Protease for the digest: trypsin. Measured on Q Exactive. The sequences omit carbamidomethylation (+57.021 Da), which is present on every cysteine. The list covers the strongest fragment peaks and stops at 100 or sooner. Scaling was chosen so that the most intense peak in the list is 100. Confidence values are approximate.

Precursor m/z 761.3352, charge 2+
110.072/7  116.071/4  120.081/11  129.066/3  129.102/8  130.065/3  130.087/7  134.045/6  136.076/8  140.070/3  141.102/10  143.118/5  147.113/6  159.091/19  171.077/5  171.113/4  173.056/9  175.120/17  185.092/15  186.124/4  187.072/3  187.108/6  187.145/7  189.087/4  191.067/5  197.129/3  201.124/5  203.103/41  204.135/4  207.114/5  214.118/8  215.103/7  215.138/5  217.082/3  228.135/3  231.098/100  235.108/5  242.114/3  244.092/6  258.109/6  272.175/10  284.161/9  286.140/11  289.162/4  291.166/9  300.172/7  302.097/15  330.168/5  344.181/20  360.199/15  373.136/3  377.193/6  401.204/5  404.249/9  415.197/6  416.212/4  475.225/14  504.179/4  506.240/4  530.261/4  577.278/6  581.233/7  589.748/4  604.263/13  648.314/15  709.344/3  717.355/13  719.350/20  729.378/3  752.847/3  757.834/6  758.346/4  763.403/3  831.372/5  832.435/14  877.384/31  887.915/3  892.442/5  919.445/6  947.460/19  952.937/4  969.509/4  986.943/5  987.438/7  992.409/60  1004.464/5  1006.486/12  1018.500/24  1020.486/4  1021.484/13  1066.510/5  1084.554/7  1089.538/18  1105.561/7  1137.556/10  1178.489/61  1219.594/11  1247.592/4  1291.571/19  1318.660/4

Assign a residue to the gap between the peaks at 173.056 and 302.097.
Between the peaks lies a gap of 129.041, matching glutamate (E), for which the residue mass is 129.043.

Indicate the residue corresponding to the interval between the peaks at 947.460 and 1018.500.
With a residue mass of 71.037, alanine (A) matches the gap of 71.040.

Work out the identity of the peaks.
m/z 1018.500: y10
m/z 719.350: y7
m/z 947.460: y9
m/z 1089.538: y11
m/z 175.120: y1
m/z 648.314: y6
m/z 302.097: b3
m/z 832.435: y8
m/z 173.056: b2
m/z 577.278: y5
m/z 377.193: y3
m/z 504.179: b5
m/z 506.240: y4

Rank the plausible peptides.
GDEMAADLAAAEAMR 99%

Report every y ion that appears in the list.
y1, y3, y4, y5, y6, y7, y8, y9, y10 and y11.

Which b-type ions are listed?
b2, b3 and b5.

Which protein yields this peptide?
Fructose-1,6-bisphosphatase (glpX, A0ABX6ED38, Methylocystis rosea), residues 38 to 52.